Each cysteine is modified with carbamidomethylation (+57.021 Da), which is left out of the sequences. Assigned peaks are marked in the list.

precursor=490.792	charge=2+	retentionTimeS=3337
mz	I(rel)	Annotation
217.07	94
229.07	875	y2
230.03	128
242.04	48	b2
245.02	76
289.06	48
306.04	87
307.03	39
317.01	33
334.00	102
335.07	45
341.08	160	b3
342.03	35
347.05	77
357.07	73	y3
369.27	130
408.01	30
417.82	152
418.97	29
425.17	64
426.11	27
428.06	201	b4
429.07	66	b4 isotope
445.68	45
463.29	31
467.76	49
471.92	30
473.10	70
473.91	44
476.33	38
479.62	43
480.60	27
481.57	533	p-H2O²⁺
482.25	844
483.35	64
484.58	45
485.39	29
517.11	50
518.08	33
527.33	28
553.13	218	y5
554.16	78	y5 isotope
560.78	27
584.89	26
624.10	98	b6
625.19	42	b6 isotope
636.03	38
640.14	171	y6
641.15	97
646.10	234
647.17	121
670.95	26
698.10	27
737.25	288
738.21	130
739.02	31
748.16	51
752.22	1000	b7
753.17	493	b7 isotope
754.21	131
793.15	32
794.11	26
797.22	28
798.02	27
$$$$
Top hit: IQVSPVQPL
Certainty: 0.90
Elemental formula: C45H77N11O13 | Theoretical neutral mass: 979.5702 Da | Share of listed intensity explained: 50% | Cleavages seen: 5 of 8

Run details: Cleavage enzyme: trypsin. Fragmentation by CID. Fragment masses are of low resolution, good to about 0.5 m/z.